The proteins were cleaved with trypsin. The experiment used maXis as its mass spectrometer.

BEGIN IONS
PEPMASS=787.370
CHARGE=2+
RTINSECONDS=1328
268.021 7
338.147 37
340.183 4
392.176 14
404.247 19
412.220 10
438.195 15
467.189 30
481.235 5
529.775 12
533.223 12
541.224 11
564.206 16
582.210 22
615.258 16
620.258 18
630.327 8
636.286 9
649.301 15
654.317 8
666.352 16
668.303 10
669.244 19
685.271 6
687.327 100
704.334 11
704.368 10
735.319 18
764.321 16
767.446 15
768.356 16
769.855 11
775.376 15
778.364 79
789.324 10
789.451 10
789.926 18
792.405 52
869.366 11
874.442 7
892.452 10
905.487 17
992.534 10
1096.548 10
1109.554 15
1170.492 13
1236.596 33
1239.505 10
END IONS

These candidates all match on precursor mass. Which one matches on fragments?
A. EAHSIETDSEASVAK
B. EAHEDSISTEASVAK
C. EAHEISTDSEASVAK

Answer: B

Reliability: secure, 99%
Explained peaks:
m/z 338.147: b3
m/z 404.247: y4
m/z 467.189: b4
m/z 541.224: b10-H2O++
m/z 564.206: b5-H2O
m/z 582.210: b5
m/z 620.258: b12-H2O++
m/z 669.244: b6
m/z 687.327: y13++
m/z 764.321: b7-H2O
m/z 775.376: y8-NH3
m/z 778.364: prec-H2O++
m/z 792.405: y8
m/z 869.366: b8
m/z 905.487: y9
m/z 992.534: y10
m/z 1170.492: b11
m/z 1236.596: y12
m/z 1239.505: b12-H2O